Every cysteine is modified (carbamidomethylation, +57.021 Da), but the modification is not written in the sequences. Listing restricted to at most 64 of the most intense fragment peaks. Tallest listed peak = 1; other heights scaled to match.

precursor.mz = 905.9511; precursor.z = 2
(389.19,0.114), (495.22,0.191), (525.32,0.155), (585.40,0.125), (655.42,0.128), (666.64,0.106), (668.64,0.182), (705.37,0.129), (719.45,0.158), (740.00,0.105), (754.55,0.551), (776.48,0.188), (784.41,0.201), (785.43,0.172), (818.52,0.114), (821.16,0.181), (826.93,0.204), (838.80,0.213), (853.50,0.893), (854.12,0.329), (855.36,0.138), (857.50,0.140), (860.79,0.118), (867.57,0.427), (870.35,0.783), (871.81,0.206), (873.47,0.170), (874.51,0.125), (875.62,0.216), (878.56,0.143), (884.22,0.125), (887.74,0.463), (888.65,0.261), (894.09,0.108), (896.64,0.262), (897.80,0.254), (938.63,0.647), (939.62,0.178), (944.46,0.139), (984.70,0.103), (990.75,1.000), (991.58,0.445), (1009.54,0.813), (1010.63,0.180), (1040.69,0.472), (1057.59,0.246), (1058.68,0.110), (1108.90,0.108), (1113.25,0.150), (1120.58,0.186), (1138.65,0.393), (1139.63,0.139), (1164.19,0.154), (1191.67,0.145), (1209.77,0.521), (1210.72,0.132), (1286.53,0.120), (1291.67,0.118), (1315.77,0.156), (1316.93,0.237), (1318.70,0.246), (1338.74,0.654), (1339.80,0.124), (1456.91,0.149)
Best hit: ASTNVEAEAALNDAVAHK - 99%
Modifications: none; Elemental formula: C75H123N23O29; Precursor mass error: +1.1 ppm; Bond coverage: 12 of 17; Source protein: Acetolactate synthase (B2M23_10110, A0AAC9QXK5); Taxon: Eubacterium limosum; Precursor neutral mass: 1809.888 Da; Order taken from the database: S2-T3, N12-D13, A14-V15, A16-K18
Explained peaks:
(389.19,0.114) = ?, (495.22,0.191) = ?, (525.32,0.155) = y5, (585.40,0.125) = b6-NH3, (655.42,0.128) = b7-H2O, (666.64,0.106) = ?, (668.64,0.182) = ?, (705.37,0.129) = ?, (719.45,0.158) = y14 2+, (740.00,0.105) = ?, (754.55,0.551) = y7, (776.48,0.188) = y15 2+, (784.41,0.201) = b8-H2O, (785.43,0.172) = ?, (818.52,0.114) = ?, (821.16,0.181) = ?, (826.93,0.204) = ?, (838.80,0.213) = ?, (853.50,0.893) = ?, (854.12,0.329) = ?, (855.36,0.138) = ?, (857.50,0.140) = ?, (860.79,0.118) = ?, (867.57,0.427) = y8, (870.35,0.783) = y17 2+, (871.81,0.206) = ?, (873.47,0.170) = b9, (874.51,0.125) = ?, (875.62,0.216) = ?, (878.56,0.143) = ?, (884.22,0.125) = ?, (887.74,0.463) = ?, (888.65,0.261) = ?, (894.09,0.108) = ?, (896.64,0.262) = ?, (897.80,0.254) = ?, (938.63,0.647) = y9, (939.62,0.178) = y9 iso1, (944.46,0.139) = b10, (984.70,0.103) = ?, (990.75,1.000) = ?, (991.58,0.445) = ?, (1009.54,0.813) = y10, (1010.63,0.180) = y10 iso1, (1040.69,0.472) = ?, (1057.59,0.246) = b11, (1058.68,0.110) = b11 iso1, (1108.90,0.108) = ?, (1113.25,0.150) = ?, (1120.58,0.186) = ?, (1138.65,0.393) = y11, (1139.63,0.139) = y11 iso1, (1164.19,0.154) = ?, (1191.67,0.145) = y12-H2O, (1209.77,0.521) = y12, (1210.72,0.132) = y12 iso1, (1286.53,0.120) = b13, (1291.67,0.118) = ?, (1315.77,0.156) = ?, (1316.93,0.237) = ?, (1318.70,0.246) = ?, (1338.74,0.654) = y13, (1339.80,0.124) = y13 iso1, (1456.91,0.149) = b15

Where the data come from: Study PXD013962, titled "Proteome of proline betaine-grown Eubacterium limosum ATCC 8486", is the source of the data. This sample is of Eubacterium limosum origin. The study asks which enzymes let the human gut acetogen Eubacterium limosum demethylate proline betaine to N-methyl proline. Cells grown on defined medium with proline betaine were profiled by proteomics, and the proteomes were compared with lactate-grown cells to find the proline betaine:tetrahydrofolate methyltransferase system. Enzymatic digestion was performed using trypsin. Mass spectrometer used: Orbitrap Fusion. Fragment tolerance: 0.5 m/z.